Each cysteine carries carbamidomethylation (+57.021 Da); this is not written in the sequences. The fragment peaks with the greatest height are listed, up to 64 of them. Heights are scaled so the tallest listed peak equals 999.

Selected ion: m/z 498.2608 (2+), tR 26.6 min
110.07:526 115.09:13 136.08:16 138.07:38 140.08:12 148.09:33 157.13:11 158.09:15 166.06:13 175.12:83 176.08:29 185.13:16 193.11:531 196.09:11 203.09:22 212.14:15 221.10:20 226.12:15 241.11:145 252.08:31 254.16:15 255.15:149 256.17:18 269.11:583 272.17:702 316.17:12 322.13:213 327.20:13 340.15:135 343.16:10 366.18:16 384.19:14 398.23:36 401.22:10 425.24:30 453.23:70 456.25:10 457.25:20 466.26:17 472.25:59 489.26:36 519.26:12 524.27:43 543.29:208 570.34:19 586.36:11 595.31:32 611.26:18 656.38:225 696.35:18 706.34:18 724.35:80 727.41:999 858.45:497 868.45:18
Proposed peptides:
#1 HMAIAAEPR, probability 0.99
Modifications: none
Error: +5.2 ppm
Intensity explained: 84%
Bonds covered: 8 of 8
From protein: Cyclin-J-like protein (CCNJL, Q8IV13)
Protein's organism: Homo sapiens
Residues whose order the peaks leave open: none
Peak assignments: 175.12 y1, 272.17 y2, 401.22 y3, 472.25 y4, 543.29 y5, 656.38 y6, 727.41 y7, 858.45 y8, 269.11 b2, 340.15 b3, 453.23 b4, 524.27 b5, 595.31 b6, 724.35 b7, 158.09 y1-NH3, 254.16 y2-H2O, 255.15 y2-NH3, 384.19 y3-NH3, 322.13 b3-H2O, 706.34 b7-H2O, 241.11 a2, 425.24 a4, 696.35 a7, 489.26 prec-H2O++, 157.13 int(AI-CO), 185.13 int(AI), 203.09 int(MA), 256.17 int(AIA), 316.17 int(MAI), 327.20 int(AIAA), 110.07 immonium H

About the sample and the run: The sample was taken from Homo sapiens. Fragmentation type: HCD.